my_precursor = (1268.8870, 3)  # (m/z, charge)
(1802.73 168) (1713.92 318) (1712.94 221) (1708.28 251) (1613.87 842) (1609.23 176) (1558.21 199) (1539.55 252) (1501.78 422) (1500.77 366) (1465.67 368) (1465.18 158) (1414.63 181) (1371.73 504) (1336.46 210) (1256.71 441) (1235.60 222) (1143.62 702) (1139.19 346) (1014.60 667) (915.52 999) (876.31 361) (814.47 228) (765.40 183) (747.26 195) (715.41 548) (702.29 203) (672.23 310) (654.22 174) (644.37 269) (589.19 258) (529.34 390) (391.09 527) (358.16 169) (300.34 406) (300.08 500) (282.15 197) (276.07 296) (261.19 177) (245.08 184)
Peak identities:
y4 529.34
y5 644.37
y6 715.41
y7 814.47
y8 915.52
y9 1014.60
y10 1143.62
y11 1256.71
y12 1371.73
y13 1500.77
y14 1613.87
y15 1712.94
y24(2+) 1414.63
y25(2+) 1465.18
y27(2+) 1558.21
b2 276.07
b3 391.09
b5 589.19
b7 747.26
b8 876.31
b12 1336.46
y2-H2O 261.19
b6-H2O 672.23
int. DE 245.08
int. LED 358.16
y13 iso1 1501.78
Leading candidate: DC[+57.0215]DPTTGETDDEGYEDEYVLEDLEVTVADHIQK[+4.0251] (99%)
Modifications: carbamidomethylation on C2 and a SILAC label on K33
Molecular formula: C159H234[2H]4N38O68S
Share of listed intensity explained: 72%
Backbone bonds with an ion: 20 of 32
Organism: Homo sapiens
Neutral mass: 3803.639 Da
Order not fixed by the main ion series: D1-C2, P4-T5, D10-E12, G13-Y18, H30-K33

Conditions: Organism of origin: Homo sapiens. The sample: strain: Jurkat (CD22BBz CAR clone) co-incubated with NALM6; material: cells; time: 15 min co-incubation; extract: phosphopeptides (TiO2 and Fe-NTA enrichment); fraction: high pH fraction 11. The proteins underwent trypsin digestion. Spectra were acquired by HCD fragmentation; the instrument was Q Exactive HF-X.